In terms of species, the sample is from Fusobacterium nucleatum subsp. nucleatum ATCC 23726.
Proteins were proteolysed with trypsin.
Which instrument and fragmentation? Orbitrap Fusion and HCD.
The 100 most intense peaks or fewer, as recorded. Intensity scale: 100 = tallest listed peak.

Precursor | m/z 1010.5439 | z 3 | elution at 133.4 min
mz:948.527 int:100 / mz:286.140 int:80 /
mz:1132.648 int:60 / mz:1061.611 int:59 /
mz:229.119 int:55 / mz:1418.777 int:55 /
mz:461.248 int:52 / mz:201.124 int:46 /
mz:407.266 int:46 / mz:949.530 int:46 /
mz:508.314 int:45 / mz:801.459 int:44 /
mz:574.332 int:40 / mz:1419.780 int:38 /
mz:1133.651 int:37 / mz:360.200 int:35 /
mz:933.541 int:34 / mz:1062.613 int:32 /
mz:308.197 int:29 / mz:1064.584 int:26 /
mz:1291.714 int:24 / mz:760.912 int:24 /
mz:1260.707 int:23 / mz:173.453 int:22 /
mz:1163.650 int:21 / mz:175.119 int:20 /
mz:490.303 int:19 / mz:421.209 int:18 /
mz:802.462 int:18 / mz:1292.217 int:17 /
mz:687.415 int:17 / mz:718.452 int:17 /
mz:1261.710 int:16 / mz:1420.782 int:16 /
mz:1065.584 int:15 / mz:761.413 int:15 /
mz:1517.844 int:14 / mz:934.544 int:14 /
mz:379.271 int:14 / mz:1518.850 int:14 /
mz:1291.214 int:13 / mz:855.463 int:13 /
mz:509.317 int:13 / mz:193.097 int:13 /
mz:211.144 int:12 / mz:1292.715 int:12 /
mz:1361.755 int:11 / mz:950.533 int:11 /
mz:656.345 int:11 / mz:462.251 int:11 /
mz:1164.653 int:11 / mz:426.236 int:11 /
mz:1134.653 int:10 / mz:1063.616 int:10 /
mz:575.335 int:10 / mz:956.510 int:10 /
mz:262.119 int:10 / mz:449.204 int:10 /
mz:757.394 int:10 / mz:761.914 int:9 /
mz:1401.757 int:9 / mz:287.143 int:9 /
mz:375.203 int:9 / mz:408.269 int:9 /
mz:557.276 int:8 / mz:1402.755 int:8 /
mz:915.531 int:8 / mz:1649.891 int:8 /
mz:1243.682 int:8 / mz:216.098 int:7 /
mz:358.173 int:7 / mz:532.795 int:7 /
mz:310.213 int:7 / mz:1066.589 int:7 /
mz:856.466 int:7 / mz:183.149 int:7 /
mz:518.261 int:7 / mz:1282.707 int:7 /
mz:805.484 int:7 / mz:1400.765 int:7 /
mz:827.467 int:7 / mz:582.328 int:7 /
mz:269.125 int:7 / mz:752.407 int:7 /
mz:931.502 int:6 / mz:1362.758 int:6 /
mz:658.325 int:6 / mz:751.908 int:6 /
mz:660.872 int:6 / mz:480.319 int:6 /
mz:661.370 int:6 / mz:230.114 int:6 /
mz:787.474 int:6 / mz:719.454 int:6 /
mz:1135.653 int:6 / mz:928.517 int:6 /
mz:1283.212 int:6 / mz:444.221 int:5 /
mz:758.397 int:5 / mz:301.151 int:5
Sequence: DLGYPPLVTPLSQMVGTQAIFNILTGQR
Match probability: 0.99
Calculated mass: 3028.6056 Da; Share of listed intensity explained: 79%; Species: Fusobacterium nucleatum; Residues the ladder does not order: D1-L2, P5-V8, P10-M14, G26-Q27
Peak labels:
ion	m/z
y1	175.12
int. PL-CO	183.15
a2	201.12
int. PL	211.14
int. SQ	216.10
b2	229.12
int. TQ	230.11
int. FN	262.12
b3	286.14
b3 M+1	287.14
int. TQA	301.15
int. PPL	308.20
int. PLV	310.21
int. GTQA	358.17
y3	360.20
int. IFN	375.20
int. PPLV	407.27
int. PPLV M+1	408.27
a4	421.21
int. PLSQ	426.24
y4-NH3	444.22
b4	449.20
y4	461.25
y4 M+1	462.25
int. PPLVT	508.31
int. PPLVT M+1	509.32
int. PLSQM	557.28
y5	574.33
y5 M+1	575.34
int. PLSQMV	656.35
y6	687.42
y7	801.46
y7 M+1	802.46
a8	827.47
b8	855.46
b8 M+1	856.47
a9	928.52
y8-NH3	931.50
y8	948.53
y8 M+1	949.53
y8 M+2	950.53
b9	956.51
y9	1061.61
y9 M+1	1062.61
y9 M+2	1063.62
y10	1132.65
y10 M+1	1133.65
y10 M+2	1134.65
y10 M+3	1135.65
y11-NH3	1243.68
y11	1260.71
y11 M+1	1261.71
y24 2+	1291.21
y24 2+ M+1	1291.71
y24 2+ M+2	1292.22
y24 2+ M+3	1292.72
y12	1361.76
y12 M+1	1362.76
y13-H2O	1400.77
y13-NH3	1401.76
y13-NH3 M+1	1402.76
y13	1418.78
y13 M+1	1419.78
y13 M+2	1420.78
y14	1517.84
y14 M+1	1518.85